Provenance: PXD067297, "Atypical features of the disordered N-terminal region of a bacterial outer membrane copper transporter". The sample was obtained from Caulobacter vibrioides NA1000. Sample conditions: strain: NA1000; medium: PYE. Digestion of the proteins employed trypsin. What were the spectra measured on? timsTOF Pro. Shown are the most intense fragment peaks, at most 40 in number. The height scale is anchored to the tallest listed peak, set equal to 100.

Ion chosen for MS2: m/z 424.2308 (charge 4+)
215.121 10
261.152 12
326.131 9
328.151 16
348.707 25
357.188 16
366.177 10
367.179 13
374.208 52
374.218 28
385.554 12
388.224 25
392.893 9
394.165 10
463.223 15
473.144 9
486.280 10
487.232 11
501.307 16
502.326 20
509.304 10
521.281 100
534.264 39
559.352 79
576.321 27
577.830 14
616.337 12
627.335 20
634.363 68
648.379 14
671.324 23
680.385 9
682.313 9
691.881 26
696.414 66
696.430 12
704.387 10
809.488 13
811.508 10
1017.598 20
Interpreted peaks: y6^2 = 348.707, DLH internal = 366.177, y10^3 = 385.554, y4 = 502.326, y9^2 = 509.304, PDLHA internal = 534.264, y5 = 559.352, y10^2 = 577.830, y11^2 = 634.363, PDLHAH internal = 671.324, y12^2 = 691.881, y6 = 696.414, y7 = 809.488, y9 = 1017.598
Putative peptide: VDPDLHAHLHGLITR
Chance of being right: 99%
Mods: none
Chemical formula: C75H120N24O21
Explained intensity: 47%
Backbone bonds with an ion: 8 of 14
Source protein: Carboxypeptidase G2 (CCNA_01677, A0A0H3C8N3)
Precursor neutral mass: 1692.894 Da
Termini: one end was not made by the enzyme
Residues whose order the peaks leave open: V1-P3, A7-H8, L12-R15